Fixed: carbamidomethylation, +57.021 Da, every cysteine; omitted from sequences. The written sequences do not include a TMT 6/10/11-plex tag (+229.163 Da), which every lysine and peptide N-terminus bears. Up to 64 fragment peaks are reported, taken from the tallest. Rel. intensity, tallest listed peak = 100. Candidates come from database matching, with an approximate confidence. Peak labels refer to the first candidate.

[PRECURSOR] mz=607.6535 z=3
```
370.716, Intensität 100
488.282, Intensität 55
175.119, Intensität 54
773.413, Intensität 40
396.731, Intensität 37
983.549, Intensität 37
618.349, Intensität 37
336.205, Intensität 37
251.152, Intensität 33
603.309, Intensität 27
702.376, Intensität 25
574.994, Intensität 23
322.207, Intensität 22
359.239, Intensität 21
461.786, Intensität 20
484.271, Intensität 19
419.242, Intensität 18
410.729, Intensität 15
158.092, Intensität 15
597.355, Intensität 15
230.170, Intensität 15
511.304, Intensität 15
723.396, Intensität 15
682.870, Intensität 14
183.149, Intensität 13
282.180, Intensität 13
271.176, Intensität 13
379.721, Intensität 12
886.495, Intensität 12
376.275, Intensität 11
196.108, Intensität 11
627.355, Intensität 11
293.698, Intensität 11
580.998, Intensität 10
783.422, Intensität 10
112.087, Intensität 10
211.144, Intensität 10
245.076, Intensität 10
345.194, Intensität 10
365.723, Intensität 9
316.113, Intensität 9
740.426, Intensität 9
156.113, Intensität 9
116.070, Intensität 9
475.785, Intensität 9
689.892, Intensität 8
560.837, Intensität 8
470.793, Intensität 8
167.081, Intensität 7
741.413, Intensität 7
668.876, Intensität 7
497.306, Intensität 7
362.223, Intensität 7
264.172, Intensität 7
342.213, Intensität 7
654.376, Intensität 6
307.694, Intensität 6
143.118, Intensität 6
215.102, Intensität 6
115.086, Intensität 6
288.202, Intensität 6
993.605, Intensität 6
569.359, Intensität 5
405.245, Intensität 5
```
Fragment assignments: 370.716 [b5-H3PO4(2+)]; 488.282 [y4]; 175.119 [y1]; 773.413 [y7]; 983.549 [y9]; 618.349 [b10-H3PO4(2+)]; 336.205 [b4(2+)]; 251.152 [b2(2+)]; 603.309 [y5]; 702.376 [y6]; 574.994 [p-H3PO4(3+)]; 359.239 [y3]; 484.271 [b2-NH3]; 419.242 [b6-H3PO4(2+)]; 158.092 [y1-NH3]; 597.355 [b3-NH3]; 230.170 [tag ion]; 511.304 [b8-H3PO4(2+)]; 682.870 [b11-H3PO4(2+)]; 183.149 [int PL-CO]; 282.180 [int PLA]; 271.176 [y2-NH3]; 886.495 [y8]; 112.087 [imm(R-NH3)]; 211.144 [int PL]; 245.076 [int DE]; 345.194 [b1]; 316.113 [int DEA]; 740.426 [b5-H3PO4]; 475.785 [b7-H3PO4(2+)]; 689.892 [y13-H3PO4(2+)]; 560.837 [b9-H3PO4(2+)]; 342.213 [y3-NH3]; 654.376 [b4-NH3]; 307.694 [b3(2+)]; 215.102 [int VD]; 288.202 [y2]
First choice: DRLGS(+79.97)PLAVDEALR
Confidence in the match: near certain, 99%
Elemental formula: C72[13C]4H131N21[15N]O27P
Calculated mass: 1819.9396 Da
Explained intensity: 72%
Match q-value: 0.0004
Observed mass: 1819.939 Da
Stretches of unproven order: none

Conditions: The analysed material came from Homo sapiens. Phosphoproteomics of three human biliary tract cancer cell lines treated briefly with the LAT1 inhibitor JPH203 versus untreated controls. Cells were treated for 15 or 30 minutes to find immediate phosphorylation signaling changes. The sample: material: biliary tract cancer cells; strain: KKU-055; time: 30 min; extract: Fe(III)-IMAC phosphopeptide enrichment. Proteolytic enzyme: trypsin. Acquired on Q Exactive.